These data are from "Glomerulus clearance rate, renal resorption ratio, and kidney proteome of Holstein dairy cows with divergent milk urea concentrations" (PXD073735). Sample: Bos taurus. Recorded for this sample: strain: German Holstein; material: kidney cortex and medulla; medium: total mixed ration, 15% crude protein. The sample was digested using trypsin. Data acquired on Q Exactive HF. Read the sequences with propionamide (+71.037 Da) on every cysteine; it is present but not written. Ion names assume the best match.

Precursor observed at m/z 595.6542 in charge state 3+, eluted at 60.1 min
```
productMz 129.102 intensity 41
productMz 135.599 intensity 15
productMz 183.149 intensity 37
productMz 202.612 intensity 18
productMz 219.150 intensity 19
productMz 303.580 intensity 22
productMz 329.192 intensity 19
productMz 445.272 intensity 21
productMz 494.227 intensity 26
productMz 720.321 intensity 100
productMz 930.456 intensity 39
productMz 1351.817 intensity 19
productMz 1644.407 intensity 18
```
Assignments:
y1-H2O: 129.102
y4: 494.227
y6: 720.321
y8: 930.456
Interpretation: QQVTILATPLPEESMK 60%; else other 40%
Observed mass: 1783.941 Da